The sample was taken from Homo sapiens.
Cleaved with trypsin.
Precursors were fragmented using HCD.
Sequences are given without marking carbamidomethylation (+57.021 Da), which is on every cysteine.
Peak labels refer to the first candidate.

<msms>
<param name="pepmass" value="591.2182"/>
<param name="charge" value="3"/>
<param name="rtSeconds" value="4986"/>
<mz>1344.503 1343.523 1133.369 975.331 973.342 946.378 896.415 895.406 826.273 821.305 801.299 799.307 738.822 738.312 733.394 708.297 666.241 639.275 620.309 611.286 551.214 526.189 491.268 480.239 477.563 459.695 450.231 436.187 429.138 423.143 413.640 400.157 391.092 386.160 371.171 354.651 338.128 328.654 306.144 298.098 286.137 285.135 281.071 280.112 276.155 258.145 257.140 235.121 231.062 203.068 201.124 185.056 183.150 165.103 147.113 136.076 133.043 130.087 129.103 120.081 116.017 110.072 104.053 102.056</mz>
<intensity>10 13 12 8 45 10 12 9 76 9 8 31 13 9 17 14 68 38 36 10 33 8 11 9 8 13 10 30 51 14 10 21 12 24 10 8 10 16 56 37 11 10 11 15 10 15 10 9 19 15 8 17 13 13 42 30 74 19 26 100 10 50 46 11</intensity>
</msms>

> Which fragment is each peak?
147.113: y1; 276.155: y2; 436.187: y3; 551.214: y4; 666.241: y5; 826.273: y6; 413.640: y6(2+); 973.342: y7; 1133.369: y8; 429.138: b3; 526.189: b4; 639.275: b5; 799.307: b6; 400.157: b6(2+); 946.378: b7; 129.103: y1-H2O; 130.087: y1-NH3; 258.145: y2-H2O; 203.068: DD-CO internal; 231.062: DD internal; 235.121: HP internal; 298.098: CH internal; 391.092: CDD internal; 102.056: imm E; 104.053: imm M; 110.072: imm H; 120.081: imm F; 133.043: imm C(cam)

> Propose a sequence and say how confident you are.
MCHPLCFCDDCEK
Est. probability: 0.99

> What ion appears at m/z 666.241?
m/z 666.241 is labelled y5, which refers to the last 5 residues (DDCEK), charge 1+.

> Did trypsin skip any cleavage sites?
None present.